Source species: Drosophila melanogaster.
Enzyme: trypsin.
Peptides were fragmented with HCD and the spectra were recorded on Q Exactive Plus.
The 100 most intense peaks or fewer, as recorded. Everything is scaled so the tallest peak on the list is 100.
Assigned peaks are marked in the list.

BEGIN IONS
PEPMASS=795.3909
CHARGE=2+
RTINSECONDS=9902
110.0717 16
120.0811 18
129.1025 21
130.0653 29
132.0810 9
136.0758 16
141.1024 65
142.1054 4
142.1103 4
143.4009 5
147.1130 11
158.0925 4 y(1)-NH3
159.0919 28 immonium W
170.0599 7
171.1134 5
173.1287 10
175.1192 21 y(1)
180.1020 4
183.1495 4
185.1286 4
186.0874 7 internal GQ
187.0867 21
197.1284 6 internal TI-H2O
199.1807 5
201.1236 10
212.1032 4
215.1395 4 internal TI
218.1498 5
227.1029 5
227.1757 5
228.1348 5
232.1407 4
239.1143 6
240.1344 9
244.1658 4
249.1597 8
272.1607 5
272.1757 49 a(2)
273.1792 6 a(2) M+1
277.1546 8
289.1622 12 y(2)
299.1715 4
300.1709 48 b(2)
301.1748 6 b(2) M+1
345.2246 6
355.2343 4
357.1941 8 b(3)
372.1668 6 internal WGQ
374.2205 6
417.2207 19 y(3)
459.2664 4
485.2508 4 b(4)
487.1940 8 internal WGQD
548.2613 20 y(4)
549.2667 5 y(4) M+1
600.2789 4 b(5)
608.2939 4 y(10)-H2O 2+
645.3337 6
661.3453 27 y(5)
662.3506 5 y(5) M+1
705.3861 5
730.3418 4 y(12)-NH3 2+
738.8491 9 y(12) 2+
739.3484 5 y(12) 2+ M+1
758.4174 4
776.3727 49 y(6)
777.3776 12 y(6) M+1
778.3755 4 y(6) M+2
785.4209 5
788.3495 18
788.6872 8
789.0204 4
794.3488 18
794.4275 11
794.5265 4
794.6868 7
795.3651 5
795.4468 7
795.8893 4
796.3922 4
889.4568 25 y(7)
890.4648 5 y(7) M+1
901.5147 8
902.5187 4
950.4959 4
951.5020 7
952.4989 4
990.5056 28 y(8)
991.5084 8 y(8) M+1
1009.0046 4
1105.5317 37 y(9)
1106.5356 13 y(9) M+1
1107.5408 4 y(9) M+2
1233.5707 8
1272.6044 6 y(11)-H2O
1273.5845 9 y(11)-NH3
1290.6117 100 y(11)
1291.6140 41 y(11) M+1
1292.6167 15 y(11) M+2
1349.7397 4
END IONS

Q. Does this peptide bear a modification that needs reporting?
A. No, there is none to report.

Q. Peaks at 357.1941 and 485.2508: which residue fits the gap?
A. Delta = 128.0567; match: glutamine (Q) (residue mass 128.0586).

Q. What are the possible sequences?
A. LWGQDTIDLMQNR
Probability: 99%
Alternative assignments: none

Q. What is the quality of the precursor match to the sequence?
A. The error is +0.3 ppm relative to the theoretical m/z of 795.3907.